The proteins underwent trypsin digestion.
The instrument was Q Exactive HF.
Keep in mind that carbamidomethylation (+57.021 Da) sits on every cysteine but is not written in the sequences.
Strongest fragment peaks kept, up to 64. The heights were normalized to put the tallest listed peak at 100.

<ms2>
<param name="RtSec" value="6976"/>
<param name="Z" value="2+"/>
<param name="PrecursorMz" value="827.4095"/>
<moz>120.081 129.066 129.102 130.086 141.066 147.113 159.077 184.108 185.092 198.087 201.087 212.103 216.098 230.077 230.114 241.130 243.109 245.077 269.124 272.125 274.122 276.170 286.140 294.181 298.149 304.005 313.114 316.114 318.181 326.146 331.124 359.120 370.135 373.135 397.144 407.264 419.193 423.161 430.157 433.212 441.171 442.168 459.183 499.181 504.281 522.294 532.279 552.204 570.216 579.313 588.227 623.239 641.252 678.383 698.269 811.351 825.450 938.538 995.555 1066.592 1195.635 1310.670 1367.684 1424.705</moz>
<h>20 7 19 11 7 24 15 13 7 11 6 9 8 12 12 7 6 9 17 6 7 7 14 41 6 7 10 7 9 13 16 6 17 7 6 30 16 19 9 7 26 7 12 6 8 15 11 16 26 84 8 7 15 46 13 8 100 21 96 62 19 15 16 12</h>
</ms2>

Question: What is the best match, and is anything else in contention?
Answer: AGTGGDEAGIFVGDLFK (very strong)

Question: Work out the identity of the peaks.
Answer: 147.113: y1 +K, 294.181: y2 +F, 407.264: y3 +L, 522.294: y4 +D, 579.313: y5 +G, 678.383: y6 +V, 825.450: y7 +F, 938.538: y8 +I, 995.555: y9 +G, 1066.592: y10 +A, 1195.635: y11 +E, 1310.670: y12 +D, 1367.684: y13 +G, 1424.705: y14 +G, 129.066: b2 +AG, 230.114: b3 +T, 459.183: b6 +GGD, 588.227: b7 +E, 129.102: y1-H2O, 130.086: y1-NH3, 276.170: y2-H2O, 504.281: y4-H2O, 212.103: b3-H2O, 269.124: b4-H2O, 326.146: b5-H2O, 441.171: b6-H2O, 570.216: b7-H2O, 641.252: b8-H2O, 698.269: b9-H2O, 811.351: b10-H2O, 141.066: int(GT-H2O), 159.077: int(GT), 198.087: int(GTG-H2O), 201.087: int(EA), 216.098: int(GTG), 230.077: int(GGD), 245.077: int(DE), 272.125: int(VGD), 286.140: int(GDL), 316.114: int(DEA), 318.181: int(GIF), 331.124: int(TGGD), 359.120: int(GGDE), 373.135: int(GDEA), 419.193: int(FVGD), 120.081: imm F

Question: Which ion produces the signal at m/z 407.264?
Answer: m/z 407.264 is due to y3, that is, the last 3 residues (LFK), charge 1+.

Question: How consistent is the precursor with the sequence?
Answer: Error in ppm: -0.1 (calculated m/z 827.4096).

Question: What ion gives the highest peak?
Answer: m/z: 825.450 | Ion: y7 | Description: the last 7 residues (FVGDLFK), charge 1+

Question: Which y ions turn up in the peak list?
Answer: y1, y2, y3, y4, y5, y6, y7, y8, y9, y10, y11, y12, y13 and y14.